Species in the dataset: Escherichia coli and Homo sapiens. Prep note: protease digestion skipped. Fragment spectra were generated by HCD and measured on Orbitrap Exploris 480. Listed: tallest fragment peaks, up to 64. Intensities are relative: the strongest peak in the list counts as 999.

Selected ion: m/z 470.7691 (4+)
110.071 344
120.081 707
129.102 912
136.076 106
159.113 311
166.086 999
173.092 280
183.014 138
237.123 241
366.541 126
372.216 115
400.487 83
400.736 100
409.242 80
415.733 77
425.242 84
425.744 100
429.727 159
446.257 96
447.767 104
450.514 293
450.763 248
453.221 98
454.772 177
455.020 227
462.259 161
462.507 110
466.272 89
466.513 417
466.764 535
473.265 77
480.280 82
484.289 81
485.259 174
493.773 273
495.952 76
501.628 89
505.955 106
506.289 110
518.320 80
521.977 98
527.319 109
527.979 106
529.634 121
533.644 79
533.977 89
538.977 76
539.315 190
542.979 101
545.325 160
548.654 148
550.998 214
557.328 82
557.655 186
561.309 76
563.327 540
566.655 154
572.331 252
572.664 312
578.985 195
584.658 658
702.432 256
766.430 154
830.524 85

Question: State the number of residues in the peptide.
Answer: 15 residues long.

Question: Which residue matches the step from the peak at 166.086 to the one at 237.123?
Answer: Difference 71.037, in line with alanine (A) (residue mass 71.037).

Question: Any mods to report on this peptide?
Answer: Yes, it has oxidation on M10.

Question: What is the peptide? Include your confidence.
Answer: KHRQGKNHKM[Oxidation]RIIAF - near certain, 99%

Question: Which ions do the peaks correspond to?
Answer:
166.086  y1
120.081  F immonium
584.658  y14+++
466.764  p-NH3++++ isotope
466.513  p-NH3++++
110.071  H immonium
572.664  b14+++ isotope
493.773  b8++
702.432  y6-CH4SO
572.331  b14+++
237.123  y2
455.020  p-CH4SO++++ isotope
454.772  p-CH4SO++++
485.259  b8-NH3++
545.325  internal-KM[Oxidation]RI
766.430  y6
548.654  b13+++
372.216  b9+++
447.767  y7++
466.272  p-H2O++++
830.524  y7-CH4SO
425.242  b7++
473.265  b11+++
538.977  y13+++

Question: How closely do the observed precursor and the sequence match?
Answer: Using the theoretical m/z of 470.7692, one obtains an error of -0.1 ppm.

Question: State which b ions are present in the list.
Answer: b7, b8, b9, b11, b13 and b14.